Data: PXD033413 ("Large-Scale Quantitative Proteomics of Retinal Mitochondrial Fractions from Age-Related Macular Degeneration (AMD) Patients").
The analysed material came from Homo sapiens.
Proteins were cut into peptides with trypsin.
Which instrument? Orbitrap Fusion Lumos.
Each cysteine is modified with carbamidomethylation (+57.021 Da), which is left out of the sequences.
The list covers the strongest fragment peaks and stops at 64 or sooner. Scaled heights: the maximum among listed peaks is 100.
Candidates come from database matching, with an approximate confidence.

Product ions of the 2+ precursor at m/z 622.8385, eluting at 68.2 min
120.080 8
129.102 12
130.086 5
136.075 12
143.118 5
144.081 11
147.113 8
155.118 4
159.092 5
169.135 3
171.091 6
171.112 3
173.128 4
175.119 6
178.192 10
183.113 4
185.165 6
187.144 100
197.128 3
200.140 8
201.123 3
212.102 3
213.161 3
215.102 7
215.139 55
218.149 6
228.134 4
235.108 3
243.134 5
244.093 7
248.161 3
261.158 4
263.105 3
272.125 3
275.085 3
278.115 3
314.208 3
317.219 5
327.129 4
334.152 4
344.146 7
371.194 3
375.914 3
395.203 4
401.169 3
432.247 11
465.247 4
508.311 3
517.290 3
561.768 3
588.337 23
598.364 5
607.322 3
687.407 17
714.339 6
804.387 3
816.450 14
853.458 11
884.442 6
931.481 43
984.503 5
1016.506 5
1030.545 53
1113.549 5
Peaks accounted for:
147.113	y(1) +K
218.149	y(2) +A
317.219	y(3) +V
432.247	y(4) +D
588.337	y(6) +GV
687.407	y(7) +V
816.450	y(8) +E
931.481	y(9) +D
1030.545	y(10) +V
215.139	b(2) +TL
314.208	b(3) +V
129.102	y(1)-H2O
130.086	y(1)-NH3
200.140	y(2)-H2O
201.123	y(2)-NH3
197.128	b(2)-H2O
187.144	a(2)
143.118	internal VA-CO
171.112	internal VA
185.165	internal LV-CO
213.161	internal LV
215.102	internal VD
272.125	internal GVD
344.146	internal VDE
371.194	internal VGVD
401.169	internal DEVG
Likeliest peptide: TLVDEVGVDVAK
Estimated confidence: very strong
Runners-up: none found
PTMs: none; Chemical formula: C54H93N13O20; Theoretical neutral mass: 1243.6660 Da; Mass error: -2.8 ppm; Explained intensity: 68%; Bonds covered: 9 of 11; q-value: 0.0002; From protein: Trifunctional enzyme subunit alpha, mitochondrial (HADHA, P40939); Location: 586-597; Protein's organism: Homo sapiens; Neutral mass: 1243.662 Da; Residues whose order the peaks leave open: T1-L2, G7-V8